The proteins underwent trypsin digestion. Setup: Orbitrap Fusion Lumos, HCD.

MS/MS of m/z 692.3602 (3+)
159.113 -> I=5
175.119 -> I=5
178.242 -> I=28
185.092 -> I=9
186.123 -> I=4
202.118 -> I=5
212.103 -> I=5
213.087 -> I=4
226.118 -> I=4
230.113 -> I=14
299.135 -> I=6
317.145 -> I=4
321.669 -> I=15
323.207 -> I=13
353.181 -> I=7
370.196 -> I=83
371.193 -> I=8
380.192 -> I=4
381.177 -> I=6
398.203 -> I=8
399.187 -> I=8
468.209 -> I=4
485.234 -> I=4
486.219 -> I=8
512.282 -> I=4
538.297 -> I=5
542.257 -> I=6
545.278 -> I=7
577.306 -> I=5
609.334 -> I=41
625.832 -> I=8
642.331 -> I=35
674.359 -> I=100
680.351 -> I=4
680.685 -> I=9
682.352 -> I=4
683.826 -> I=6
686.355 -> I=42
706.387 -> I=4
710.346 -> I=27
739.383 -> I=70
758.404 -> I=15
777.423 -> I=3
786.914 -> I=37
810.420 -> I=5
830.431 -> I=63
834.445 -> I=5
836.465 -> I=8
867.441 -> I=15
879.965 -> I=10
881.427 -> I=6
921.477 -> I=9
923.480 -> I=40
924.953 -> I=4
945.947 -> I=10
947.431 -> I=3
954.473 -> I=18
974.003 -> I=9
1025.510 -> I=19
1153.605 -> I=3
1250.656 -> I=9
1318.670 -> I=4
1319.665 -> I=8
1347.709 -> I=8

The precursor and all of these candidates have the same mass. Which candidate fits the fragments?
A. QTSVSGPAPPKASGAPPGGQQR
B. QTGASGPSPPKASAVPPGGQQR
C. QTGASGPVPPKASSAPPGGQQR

The answer is A. Tally of matched b and y ions: 24 for A, 9 for B and 10 for C.

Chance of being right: 0.99
Peak identities:
ion	m/z
y14^2+	674.359
y7^2+	370.196
y7	739.383
y18^2+	830.431
prec-18^3+	686.355
y20^2+	923.480
y17^2+	786.914
y6	642.331
b8-18	710.346
y11	1025.510
y10	954.473
y16^2+	758.404
y6^2+	321.669
y9	867.441
b2	230.113
PPK internal	323.207
y19^2+	879.965
y21^2+	974.003
y13	1250.656
y14	1347.709
b4-18	398.203
b15-17	1319.665
b5-17	486.219
y13^2+	625.832
b4-17	399.187
y5	545.278
b3-18	299.135
b6-18	542.257
b2-18	212.103
PPKASG internal	538.297
a2	202.118
y1	175.119
y8	810.420
y12^2+	577.306
b2-17	213.087
b5-18	485.234
b15-18	1318.670
PKASGA internal	512.282
GPA internal	226.118
b3	317.145
y12	1153.605